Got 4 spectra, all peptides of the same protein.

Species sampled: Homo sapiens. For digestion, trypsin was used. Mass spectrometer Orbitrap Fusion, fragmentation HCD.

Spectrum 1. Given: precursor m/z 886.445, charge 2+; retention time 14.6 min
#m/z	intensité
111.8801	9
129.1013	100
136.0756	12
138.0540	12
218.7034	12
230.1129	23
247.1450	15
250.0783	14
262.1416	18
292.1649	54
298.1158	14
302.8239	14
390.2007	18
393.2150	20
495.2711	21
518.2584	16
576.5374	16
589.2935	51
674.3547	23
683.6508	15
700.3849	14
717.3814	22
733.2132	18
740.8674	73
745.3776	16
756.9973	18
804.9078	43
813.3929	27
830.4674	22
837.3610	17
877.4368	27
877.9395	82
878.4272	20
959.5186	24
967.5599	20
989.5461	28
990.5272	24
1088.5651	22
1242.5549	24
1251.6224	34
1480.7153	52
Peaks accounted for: 262.1416 is y2 +DK, 390.2007 is y3 +Q, 518.2584 is y4 +Q, 589.2935 is y5 +A, 717.3814 is y6 +K, 830.4674 is y7 +L, 959.5186 is y8 +E, 1088.5651 is y9 +E, 1251.6224 is y10 +Y, 1480.7153 is y12 +TQ, 740.8674 is y12++, 804.9078 is y13++ +K, 292.1649 is b2 +YK, 393.2150 is b3 +T, 813.3929 is b6 +QYE, 129.1013 is y1-H2O, 877.4368 is p-H2O++, 877.9395 is p-NH3++, 230.1129 is internal TQ, 136.0756 is imm. Y
First choice: YKTQYEELKAQQDK
Estimated probability: 0.99

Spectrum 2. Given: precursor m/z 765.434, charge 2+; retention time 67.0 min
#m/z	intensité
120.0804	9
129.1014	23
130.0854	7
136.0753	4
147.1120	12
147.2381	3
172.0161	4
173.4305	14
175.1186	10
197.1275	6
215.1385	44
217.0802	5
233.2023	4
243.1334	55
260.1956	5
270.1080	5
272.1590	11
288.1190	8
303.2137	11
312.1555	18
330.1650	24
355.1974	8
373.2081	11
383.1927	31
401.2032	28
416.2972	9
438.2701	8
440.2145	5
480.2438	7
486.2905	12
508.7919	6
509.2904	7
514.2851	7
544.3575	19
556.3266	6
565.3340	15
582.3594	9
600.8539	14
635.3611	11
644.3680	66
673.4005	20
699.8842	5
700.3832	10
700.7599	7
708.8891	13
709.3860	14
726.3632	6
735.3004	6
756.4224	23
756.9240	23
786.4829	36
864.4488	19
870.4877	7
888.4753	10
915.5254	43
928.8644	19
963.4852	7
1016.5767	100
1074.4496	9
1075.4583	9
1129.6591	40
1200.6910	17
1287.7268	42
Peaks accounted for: 147.1120 is y1 +K, 303.2137 is y2 +R, 416.2972 is y3 +L, 544.3575 is y4 +Q, 673.4005 is y5 +E, 786.4829 is y6 +L, 915.5254 is y7 +E, 1016.5767 is y8 +T, 508.7919 is y8++, 1129.6591 is y9 +L, 565.3340 is y9++, 1200.6910 is y10 +A, 600.8539 is y10++, 1287.7268 is y11 +S, 644.3680 is y11++, 708.8891 is y12++ +E, 243.1334 is b2 +LE, 330.1650 is b3 +S, 401.2032 is b4 +A, 514.2851 is b5 +L, 129.1014 is y1-H2O, 130.0854 is y1-NH3, 556.3266 is y9-H2O++, 635.3611 is y11-H2O++, 699.8842 is y12-H2O++, 700.3832 is y12-NH3++, 312.1555 is b3-H2O, 383.1927 is b4-H2O, 726.3632 is b7-H2O, 215.1385 is a2, 373.2081 is a4, 486.2905 is a5, 756.4224 is p-H2O++, 756.9240 is p-NH3++, 217.0802 is internal ES, 270.1080 is internal ESA-H2O, 272.1590 is internal SAL, 288.1190 is internal ESA, 509.2904 is y8++ M+1, 709.3860 is y12++ M+1
First choice: LESALTELEQLRK
Estimated probability: 0.90

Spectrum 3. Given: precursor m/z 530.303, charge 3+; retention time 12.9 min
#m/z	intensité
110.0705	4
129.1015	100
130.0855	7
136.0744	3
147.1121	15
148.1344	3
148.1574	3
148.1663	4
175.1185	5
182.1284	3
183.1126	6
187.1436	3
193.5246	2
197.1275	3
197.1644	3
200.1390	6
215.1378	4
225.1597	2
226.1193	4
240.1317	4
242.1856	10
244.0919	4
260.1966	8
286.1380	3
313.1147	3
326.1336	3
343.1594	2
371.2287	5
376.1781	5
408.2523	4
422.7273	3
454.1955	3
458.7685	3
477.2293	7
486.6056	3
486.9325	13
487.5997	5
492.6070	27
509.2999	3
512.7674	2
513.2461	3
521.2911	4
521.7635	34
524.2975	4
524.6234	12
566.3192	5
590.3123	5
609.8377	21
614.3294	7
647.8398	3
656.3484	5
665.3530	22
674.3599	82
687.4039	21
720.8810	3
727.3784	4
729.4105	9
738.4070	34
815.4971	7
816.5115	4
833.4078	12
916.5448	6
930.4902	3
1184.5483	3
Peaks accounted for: 147.1121 is y1 +K, 260.1966 is y2 +L, 687.4039 is y6, 815.4971 is y7 +K, 408.2523 is y7++, 916.5448 is y8 +T, 509.2999 is y9++ +T, 566.3192 is y10++ +N, 609.8377 is y11++ +S, 674.3599 is y12++ +E, 738.4070 is y13++ +K, 492.6070 is y13+++, 242.1856 is b2 +LK, 371.2287 is b3 +E, 665.3530 is b12++, 129.1015 is y1-H2O, 130.0855 is y1-NH3, 225.1597 is b2-NH3, 656.3484 is b12-H2O++, 524.2975 is p-H2O+++, 524.6234 is p-NH3+++
First choice: LKESNTTKGELQLK
Estimated probability: 0.99

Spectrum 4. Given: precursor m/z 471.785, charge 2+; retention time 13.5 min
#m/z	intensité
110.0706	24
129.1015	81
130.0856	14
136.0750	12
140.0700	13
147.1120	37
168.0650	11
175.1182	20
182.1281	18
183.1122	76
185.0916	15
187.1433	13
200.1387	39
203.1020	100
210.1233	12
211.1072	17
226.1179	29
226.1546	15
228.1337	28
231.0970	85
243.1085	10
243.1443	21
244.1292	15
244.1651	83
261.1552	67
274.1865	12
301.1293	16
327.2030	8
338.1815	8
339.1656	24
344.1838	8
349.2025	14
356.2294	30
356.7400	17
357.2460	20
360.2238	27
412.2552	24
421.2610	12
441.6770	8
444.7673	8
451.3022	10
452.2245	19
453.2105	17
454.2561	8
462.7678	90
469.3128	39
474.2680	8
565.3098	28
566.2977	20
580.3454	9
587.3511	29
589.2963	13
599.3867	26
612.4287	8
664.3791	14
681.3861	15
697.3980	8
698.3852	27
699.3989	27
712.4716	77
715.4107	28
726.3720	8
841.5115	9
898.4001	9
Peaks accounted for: 147.1120 is y1 +K, 244.1651 is y2 +P, 357.2460 is y3 +L, 599.3867 is y5 +NK, 712.4716 is y6 +L, 356.7400 is y6++, 841.5115 is y7 +E, 421.2610 is y7++, 231.0970 is b2 +TE, 344.1838 is b3 +L, 699.3989 is b6 +NKL, 129.1015 is y1-H2O, 130.0856 is y1-NH3, 226.1546 is y2-H2O, 412.2552 is y7-H2O++, 681.3861 is b6-H2O, 203.1020 is a2, 356.2294 is internal LNK, 469.3128 is internal LNKL
First choice: TELNKLPK
Estimated probability: 0.99

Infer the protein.
Nucleoprotein TPR (TPR, P12270).